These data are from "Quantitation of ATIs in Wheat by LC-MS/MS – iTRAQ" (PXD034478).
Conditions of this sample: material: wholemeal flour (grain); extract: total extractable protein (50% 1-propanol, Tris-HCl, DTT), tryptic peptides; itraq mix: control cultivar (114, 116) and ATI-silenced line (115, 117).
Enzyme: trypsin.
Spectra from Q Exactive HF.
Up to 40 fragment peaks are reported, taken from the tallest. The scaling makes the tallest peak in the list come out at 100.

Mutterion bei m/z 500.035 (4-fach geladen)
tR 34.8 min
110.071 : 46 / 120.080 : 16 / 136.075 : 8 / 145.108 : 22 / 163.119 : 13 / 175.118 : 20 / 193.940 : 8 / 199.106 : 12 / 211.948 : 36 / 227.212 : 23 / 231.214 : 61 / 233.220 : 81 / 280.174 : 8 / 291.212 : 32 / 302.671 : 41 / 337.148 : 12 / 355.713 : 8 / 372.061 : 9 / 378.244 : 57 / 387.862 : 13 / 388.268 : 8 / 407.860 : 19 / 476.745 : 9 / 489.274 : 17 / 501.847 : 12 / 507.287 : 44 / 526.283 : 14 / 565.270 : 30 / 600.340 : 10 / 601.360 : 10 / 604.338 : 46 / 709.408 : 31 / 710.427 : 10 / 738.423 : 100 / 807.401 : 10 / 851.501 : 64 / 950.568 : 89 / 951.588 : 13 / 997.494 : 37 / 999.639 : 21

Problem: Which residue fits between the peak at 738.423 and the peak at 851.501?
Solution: Peak-to-peak difference 113.078; matches leucine or isoleucine (L/I), residue mass 113.084.

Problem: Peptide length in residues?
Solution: It has 16 residues.

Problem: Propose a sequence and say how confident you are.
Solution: [+144.1021]-LLETHLVPSSTAPESK[+144.1021]
Confidence: near certain, 99%
Alternatives: none in contention

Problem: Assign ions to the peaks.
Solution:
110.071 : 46 immonium H / 120.080 : 16 ? / 136.075 : 8 ? / 145.108 : 22 tag ion / 163.119 : 13 ? / 175.118 : 20 ? / 193.940 : 8 ? / 199.106 : 12 ? / 211.948 : 36 ? / 227.212 : 23 ? / 231.214 : 61 ? / 233.220 : 81 ? / 280.174 : 8 ? / 291.212 : 32 y1 / 302.671 : 41 y4^2 / 337.148 : 12 ? / 355.713 : 8 ? / 372.061 : 9 ? / 378.244 : 57 y2 / 387.862 : 13 ? / 388.268 : 8 ? / 407.860 : 19 ? / 476.745 : 9 ? / 489.274 : 17 y3-H2O / 501.847 : 12 ? / 507.287 : 44 y3 / 526.283 : 14 ? / 565.270 : 30 ? / 600.340 : 10 ? / 601.360 : 10 b4 / 604.338 : 46 y4 / 709.408 : 31 ? / 710.427 : 10 a5 / 738.423 : 100 b5 / 807.401 : 10 ? / 851.501 : 64 b6 / 950.568 : 89 b7 / 951.588 : 13 ? / 997.494 : 37 ? / 999.639 : 21 ?